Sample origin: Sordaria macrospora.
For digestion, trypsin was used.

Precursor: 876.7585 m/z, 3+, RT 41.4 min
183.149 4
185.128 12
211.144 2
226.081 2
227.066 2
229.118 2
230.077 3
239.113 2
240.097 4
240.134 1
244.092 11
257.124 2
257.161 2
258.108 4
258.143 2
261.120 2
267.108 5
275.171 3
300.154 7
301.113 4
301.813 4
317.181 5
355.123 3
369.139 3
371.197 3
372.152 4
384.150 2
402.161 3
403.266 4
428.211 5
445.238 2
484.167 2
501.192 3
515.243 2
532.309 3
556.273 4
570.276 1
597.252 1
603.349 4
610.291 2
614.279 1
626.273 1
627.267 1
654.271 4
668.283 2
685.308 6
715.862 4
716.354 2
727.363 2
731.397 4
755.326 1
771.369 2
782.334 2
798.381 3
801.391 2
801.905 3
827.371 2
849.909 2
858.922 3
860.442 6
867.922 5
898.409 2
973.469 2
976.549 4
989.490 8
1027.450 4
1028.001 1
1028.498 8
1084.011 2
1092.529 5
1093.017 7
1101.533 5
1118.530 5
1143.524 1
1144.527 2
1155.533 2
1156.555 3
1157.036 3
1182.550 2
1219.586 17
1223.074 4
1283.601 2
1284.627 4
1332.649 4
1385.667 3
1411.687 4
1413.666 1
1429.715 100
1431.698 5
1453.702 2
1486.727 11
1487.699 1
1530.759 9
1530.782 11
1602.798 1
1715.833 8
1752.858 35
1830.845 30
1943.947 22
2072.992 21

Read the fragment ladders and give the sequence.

Neutral precursor mass: 2627.254 Da, from m/z 876.7585 at charge 3+.

The y series goes from the C-terminus, and its starting value is water plus a proton (19.018):
y2 275.171: +256.153 = a gap that could be K + Q
y3 403.266: +128.095 = K
y4 532.309: +129.043 = E
y5 603.349: +71.040 = A
y6 731.397: +128.048 = Q
y7 860.442: +129.045 = E
y8 989.490: +129.048 = E
y9 1118.530: +129.040 = E
y10 1219.586: +101.056 = T
y12 1429.715: +210.129 = a gap that could be L/I + P
y13 1530.759: +101.044 = T
y15 1715.833: +185.074 = a gap that could be A + N, or G + Q
y16 1830.845: +115.012 = D
y17 1943.947: +113.102 = L/I
y18 2072.992: +129.045 = E
The whole peptide (MH+) lies 555.27 above the last y ion, matching residues not identified by this step

In the b series, reading runs from the N-terminus and begins at a proton (1.007):
b2 185.128: +184.121 = a gap that could be A + L/I
b3 300.154: +115.026 = D
b4 428.211: +128.057 = Q
b5 556.273: +128.062 = Q
b6 685.308: +129.035 = E
b ion 1027.450: +342.142 = residues not identified by this step

The complement of y 1715.833 lies 114.01 from b 1027.450: N
The complement of y 1530.759 lies 71.06 from b 1027.450: A

Combined: <gap 184.121>DQQELDNAT<gap 210.129>TEEEQAEK<gap 256.153>. These steps give only the mass of each gap. L stands for leucine or isoleucine, which have the same mass.

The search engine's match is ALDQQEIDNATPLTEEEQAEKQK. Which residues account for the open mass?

184.121 = AL (calculated 184.121)
210.129 = PL (calculated 210.137)
256.153 = QK (calculated 256.154)
The peptide's calculated mass is 2627.256 Da.

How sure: near certain, 99%
Matched peaks: 1429.715 [y12]; 1830.845 [y16]; 1943.947 [y17]; 2072.992 [y18]; 1219.586 [y10]; 185.128 [b2]; 244.092 [internal-DQ]; 1530.759 [y13]; 989.490 [y8]; 1715.833 [y15]; 1028.498 [y18-17^2]; 300.154 [b3]; 860.442 [y7]; 685.308 [b6]; 1092.529 [y19-17^2]; 428.211 [b4]; 1118.530 [y9]; 403.266 [y3]; 372.152 [internal-DQQ]; 556.273 [b5]; 603.349 [y5]; 1332.649 [y11]; 240.097 [internal-QE-18]; 301.113 [internal-DNA]; 731.397 [y6]; 1411.687 [y12-18]; 183.149 [internal-PL-28]; 1027.450 [b9]; 258.108 [internal-QE]; 501.192 [internal-DQQE]; 230.077 [internal-DN]; 1156.555 [y20-17^2]; 275.171 [y2]; 532.309 [y4]; 402.161 [internal-DNAT]; 211.144 [internal-PL]; 801.391 [y14^2]; 257.124 [internal-QQ]; 229.118 [internal-LD]; 668.283 [b6-17]; 258.143 [y2-17]; 849.909 [y15-17^2]; 610.291 [y10^2]; 257.161 [y2-18]; 1028.001 [y18-18^2]; 570.276 [internal-PLTEE]